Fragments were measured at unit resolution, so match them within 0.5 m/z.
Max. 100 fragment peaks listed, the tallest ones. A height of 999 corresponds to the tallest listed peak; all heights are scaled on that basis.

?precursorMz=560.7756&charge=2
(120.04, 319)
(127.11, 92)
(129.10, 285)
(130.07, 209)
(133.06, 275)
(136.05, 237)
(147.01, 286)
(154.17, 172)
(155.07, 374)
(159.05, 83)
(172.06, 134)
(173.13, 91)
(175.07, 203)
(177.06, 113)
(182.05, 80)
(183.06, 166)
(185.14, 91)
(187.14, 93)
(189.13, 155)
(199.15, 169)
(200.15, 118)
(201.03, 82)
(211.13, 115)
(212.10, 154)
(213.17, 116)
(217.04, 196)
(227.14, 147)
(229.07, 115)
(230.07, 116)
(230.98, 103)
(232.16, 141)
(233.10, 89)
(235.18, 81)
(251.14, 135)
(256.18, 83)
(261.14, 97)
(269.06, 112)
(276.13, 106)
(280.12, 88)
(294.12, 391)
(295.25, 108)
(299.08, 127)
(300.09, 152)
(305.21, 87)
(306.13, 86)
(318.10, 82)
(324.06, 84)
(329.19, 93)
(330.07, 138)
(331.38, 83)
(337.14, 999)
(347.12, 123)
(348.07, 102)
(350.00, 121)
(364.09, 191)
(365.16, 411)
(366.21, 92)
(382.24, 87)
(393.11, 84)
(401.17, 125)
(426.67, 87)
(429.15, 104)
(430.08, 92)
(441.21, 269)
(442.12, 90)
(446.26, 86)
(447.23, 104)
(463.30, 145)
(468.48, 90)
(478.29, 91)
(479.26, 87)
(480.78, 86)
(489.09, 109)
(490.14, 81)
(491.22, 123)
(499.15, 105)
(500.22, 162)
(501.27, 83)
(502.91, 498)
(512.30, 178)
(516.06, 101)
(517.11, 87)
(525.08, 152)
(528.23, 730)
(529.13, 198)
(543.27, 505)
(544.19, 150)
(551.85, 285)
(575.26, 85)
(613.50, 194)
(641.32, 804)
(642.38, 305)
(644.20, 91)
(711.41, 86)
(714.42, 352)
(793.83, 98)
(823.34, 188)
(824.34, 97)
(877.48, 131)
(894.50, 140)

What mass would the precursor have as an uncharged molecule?
1119.537 Da [(m/z − 1.00728) × 2].

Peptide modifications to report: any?
Yes, this peptide has phosphorylation on S3.

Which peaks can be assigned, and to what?
147.01  y1+ +K
294.12  y2+ +F
441.21  y3+ +F
528.23  y4+ +S
641.32  y5+ +L
129.10  y1-H2O+
276.13  y2-H2O+
823.34  y7-H3PO4+
894.50  y8-H3PO4+
182.05  b2-H2O+
183.06  b2-NH3+
269.06  b3-H3PO4+
350.00  b3-NH3+
382.24  b4-H3PO4+
575.26  b5-H2O+
172.06  a2+
551.85  p-H2O++
120.04  immonium F
442.12  y3+ 13C
529.13  y4+ 13C
642.38  y5+ 13C
824.34  y7-H3PO4+ 13C

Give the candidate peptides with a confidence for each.
QAS[Phospho]ILSFFK
Estimated probability: 99%

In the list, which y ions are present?
y1, y2, y3, y4 and y5.

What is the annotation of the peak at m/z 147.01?
The peak at m/z 147.01 is assigned to y1+, which represents the last residue (K), charge 1+.